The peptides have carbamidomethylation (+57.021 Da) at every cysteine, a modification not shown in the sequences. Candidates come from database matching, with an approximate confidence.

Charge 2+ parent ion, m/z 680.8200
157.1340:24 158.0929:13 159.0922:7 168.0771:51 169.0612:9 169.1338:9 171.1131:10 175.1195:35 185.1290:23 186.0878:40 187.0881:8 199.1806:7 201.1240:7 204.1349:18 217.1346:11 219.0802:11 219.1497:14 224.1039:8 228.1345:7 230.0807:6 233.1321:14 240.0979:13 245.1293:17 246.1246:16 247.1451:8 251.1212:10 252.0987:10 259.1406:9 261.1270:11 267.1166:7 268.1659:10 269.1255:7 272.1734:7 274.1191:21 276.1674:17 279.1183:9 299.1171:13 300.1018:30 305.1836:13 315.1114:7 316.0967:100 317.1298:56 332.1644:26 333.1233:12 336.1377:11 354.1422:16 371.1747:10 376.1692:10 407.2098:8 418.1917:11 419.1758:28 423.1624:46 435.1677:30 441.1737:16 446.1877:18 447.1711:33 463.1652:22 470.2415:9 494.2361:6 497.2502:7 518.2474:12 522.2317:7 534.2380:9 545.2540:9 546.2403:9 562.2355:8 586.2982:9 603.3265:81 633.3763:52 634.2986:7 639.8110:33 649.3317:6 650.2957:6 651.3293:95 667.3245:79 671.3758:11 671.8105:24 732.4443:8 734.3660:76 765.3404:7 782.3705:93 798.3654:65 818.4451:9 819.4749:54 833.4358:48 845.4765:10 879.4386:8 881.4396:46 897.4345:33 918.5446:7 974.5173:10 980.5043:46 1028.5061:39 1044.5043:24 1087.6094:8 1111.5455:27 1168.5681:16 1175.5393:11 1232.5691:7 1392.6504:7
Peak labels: y1 175.12, y2 276.17, y3 407.21, y5 651.33, y6 798.37, y7 897.43, y8 1044.50, y9 1175.54, y10 1232.57, b2 186.09, b3 317.13, y2-17 259.14, y5-17 634.30, y6-64 734.37, y7-64 833.44, y8-64 980.50, y9-64 1111.55, y10-64 1168.57, b2-18 168.08, b2-17 169.06, b3-18 299.12, b3-17 300.10, b4-18 446.19, b4-17 447.17, b5-18 545.25, b5-17 546.24, a2 158.09, prec-18^2 671.81, int. GMF 336.14, int. PFM 376.17
Candidate: QGMFVM(ox)PFMTR (confidence 0.80); or QGMFVMPFM(ox)TR (confidence 0.15)
Positional isomers that this scan does not fully resolve.
Measured neutral mass: 1359.625 Da

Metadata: Cleaved with trypsin. Instrument | Q Exactive.